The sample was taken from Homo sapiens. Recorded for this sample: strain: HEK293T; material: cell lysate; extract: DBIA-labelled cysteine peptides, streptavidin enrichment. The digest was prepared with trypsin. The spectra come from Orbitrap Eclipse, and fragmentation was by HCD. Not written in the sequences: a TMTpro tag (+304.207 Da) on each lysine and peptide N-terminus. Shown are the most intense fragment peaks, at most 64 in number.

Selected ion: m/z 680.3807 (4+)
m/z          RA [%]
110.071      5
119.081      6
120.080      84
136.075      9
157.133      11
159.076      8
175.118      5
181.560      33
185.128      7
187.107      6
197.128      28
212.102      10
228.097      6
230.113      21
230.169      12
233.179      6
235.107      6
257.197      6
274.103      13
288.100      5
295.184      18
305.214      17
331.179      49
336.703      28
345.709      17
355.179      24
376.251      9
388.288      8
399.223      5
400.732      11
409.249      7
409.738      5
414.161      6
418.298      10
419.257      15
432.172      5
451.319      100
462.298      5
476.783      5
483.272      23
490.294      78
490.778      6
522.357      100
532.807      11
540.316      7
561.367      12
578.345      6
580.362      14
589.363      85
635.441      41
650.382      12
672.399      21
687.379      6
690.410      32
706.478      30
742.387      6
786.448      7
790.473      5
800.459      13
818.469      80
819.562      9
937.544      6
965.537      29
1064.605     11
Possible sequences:
1) NAVTQFVSSMSASADVLALAK - 0.99
Monoisotopic mass: 2717.4919 Da | Share of listed intensity explained: 67% | Backbone bonds with an ion: 12 of 20
Labelled peaks:
120.080 → imm F
157.133 → int. LA-CO
159.076 → int. SA
185.128 → int. LA
187.107 → int. VS
212.102 → int. TQ-H2O
230.113 → int. TQ
274.103 → int. SAD
305.214 → whole tag
399.223 → int. ADVL
419.257 → b1
451.319 → y1
462.298 → a2
490.294 → b2
522.357 → y2
561.367 → a3
589.363 → b3
635.441 → y3
672.399 → b4-H2O
690.410 → b4
706.478 → y4
790.473 → a5
800.459 → b5-H2O
818.469 → b5
819.562 → y5
937.544 → a6
965.537 → b6
1064.605 → b7